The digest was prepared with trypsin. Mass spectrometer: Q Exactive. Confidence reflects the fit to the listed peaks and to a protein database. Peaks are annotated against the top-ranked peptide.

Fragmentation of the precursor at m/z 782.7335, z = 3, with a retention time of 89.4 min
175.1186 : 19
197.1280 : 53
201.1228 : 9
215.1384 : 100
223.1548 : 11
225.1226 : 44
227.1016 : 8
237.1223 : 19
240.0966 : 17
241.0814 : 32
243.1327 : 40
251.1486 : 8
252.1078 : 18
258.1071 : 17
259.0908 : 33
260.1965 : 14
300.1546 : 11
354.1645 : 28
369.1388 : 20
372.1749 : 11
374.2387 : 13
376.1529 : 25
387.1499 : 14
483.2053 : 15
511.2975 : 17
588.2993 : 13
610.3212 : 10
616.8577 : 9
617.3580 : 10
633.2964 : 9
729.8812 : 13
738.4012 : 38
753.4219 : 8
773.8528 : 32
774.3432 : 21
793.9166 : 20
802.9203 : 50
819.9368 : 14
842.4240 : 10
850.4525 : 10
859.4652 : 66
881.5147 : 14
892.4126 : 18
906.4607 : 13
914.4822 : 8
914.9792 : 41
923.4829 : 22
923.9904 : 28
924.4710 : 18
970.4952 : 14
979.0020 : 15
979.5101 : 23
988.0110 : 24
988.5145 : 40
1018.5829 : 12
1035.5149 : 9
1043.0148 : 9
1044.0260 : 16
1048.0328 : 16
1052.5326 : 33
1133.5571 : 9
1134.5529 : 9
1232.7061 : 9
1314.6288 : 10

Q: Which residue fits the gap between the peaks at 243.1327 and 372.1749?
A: The separation is 129.0422, consistent with glutamate (E) at residue mass 129.0426.

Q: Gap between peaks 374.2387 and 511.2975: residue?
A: The residue mass of histidine (H) is 137.0589, which matches the gap of 137.0588.

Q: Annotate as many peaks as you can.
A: 260.1965 [y2] | 374.2387 [y3] | 511.2975 [y4] | 753.4219 [y6] | 881.5147 [y7] | 1018.5829 [y8] | 1232.7061 [y10] | 616.8577 [y10(2+)] | 738.4012 [y12(2+)] | 802.9203 [y13(2+)] | 859.4652 [y14(2+)] | 923.4829 [y15(2+)] | 988.0110 [y16(2+)] | 1052.5326 [y17(2+)] | 243.1327 [b2] | 372.1749 [b3] | 729.8812 [y12-NH3(2+)] | 793.9166 [y13-H2O(2+)] | 850.4525 [y14-H2O(2+)] | 914.4822 [y15-H2O(2+)] | 914.9792 [y15-NH3(2+)] | 979.0020 [y16-H2O(2+)] | 225.1226 [b2-H2O] | 354.1645 [b3-H2O] | 483.2053 [b4-H2O] | 215.1384 [a2] | 223.1548 [int. LH-CO] | 240.0966 [int. EQ-H2O] | 241.0814 [int. EE-H2O] | 251.1486 [int. LH] | 252.1078 [int. HN] | 258.1071 [int. EQ] | 259.0908 [int. EE] | 369.1388 [int. EEQ-H2O] | 387.1499 [int. EEQ] | 617.3580 [y10(2+) 13C] | 923.9904 [y15(2+) 13C] | 979.5101 [y16-H2O(2+) 13C] | 988.5145 [y16(2+) 13C]

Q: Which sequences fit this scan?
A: ELEEQLENETLHKEIHNLK
Confidence: confident

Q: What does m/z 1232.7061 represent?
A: m/z 1232.7061: y10, the last 10 residues (TLHKEIHNLK), charge 1+.